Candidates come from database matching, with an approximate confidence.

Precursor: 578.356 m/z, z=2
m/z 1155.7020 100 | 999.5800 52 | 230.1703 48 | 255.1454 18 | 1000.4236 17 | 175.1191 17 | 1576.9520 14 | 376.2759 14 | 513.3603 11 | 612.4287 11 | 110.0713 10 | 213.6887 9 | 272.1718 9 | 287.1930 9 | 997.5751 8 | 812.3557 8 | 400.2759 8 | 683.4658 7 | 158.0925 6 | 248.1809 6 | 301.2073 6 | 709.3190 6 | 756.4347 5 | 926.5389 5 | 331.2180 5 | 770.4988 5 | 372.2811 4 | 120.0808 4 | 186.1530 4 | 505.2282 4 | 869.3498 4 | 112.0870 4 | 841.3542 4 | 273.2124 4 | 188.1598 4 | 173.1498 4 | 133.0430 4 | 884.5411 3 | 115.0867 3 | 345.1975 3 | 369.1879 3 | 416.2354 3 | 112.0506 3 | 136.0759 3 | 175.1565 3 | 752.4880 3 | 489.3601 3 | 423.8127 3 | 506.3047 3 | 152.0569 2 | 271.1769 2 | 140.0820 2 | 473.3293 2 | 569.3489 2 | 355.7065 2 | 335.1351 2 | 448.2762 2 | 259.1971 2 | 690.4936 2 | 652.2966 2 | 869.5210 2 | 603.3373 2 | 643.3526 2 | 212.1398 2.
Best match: (tmt)-GILVASNPR
Probability: 99%
Mods: a TMT 6/10/11-plex tag on the N-terminus | Molecular formula: C48[13C]4H91N14[15N]O14 | Intensity explained: 53% | Neutral mass: 1154.697 Da
Annotated peaks: 1155.70 is parent, 230.17 is whole tag, 255.15 is y2-NH3, 175.12 is y1, 513.36 is b3, 612.43 is b4, 272.17 is y2, 287.19 is b1, 400.28 is b2, 683.47 is b5, 158.09 is y1-NH3, 756.43 is y7, 770.50 is b6, 372.28 is a2, 112.09 is immonium R-NH3, 884.54 is b7, 369.19 is y3-NH3, 752.49 is b6-H2O, 569.35 is parent-H2O++, 259.20 is a1, 869.52 is y8, 643.35 is y6

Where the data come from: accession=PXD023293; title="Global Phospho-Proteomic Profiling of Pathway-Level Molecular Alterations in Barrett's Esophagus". Organism(s): Homo sapiens. Experimental condition: material: esophageal biopsy; multiplexed: Barrett's esophagus, paired adjacent normal and non-Barrett's control biopsies. Digested with trypsin. Acquisition was done on Q Exactive HF-X. Fragments with a clear isotope pattern were recalculated as singly charged ions.